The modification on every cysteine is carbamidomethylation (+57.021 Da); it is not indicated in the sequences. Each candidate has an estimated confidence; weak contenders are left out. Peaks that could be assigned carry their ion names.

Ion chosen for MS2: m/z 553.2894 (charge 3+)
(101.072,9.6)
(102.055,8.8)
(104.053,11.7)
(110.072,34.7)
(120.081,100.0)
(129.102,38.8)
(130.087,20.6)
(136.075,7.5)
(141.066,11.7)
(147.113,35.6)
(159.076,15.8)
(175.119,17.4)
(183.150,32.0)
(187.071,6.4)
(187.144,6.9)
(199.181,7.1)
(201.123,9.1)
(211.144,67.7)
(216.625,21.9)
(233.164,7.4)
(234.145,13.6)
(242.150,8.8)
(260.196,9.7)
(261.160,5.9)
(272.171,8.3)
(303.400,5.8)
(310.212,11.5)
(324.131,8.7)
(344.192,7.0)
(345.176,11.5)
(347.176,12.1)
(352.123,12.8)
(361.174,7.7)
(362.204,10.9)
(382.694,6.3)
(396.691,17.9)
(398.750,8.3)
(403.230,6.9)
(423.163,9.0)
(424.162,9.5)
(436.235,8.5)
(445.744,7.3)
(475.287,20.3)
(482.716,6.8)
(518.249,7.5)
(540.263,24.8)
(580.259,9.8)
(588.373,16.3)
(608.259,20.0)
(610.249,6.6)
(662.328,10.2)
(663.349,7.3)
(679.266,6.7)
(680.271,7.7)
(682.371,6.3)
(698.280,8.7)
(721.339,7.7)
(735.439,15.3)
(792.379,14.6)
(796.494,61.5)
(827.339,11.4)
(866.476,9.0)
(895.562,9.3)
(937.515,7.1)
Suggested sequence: no peptide assigned
Measured neutral mass: 1656.846 Da

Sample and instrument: The specimen is from Homo sapiens. Experimental condition: material: brain tissue; clinical group: idiopathic Parkinson's disease. Proteolysis was carried out with trypsin. Precursors were fragmented using HCD; instrument: Q Exactive HF.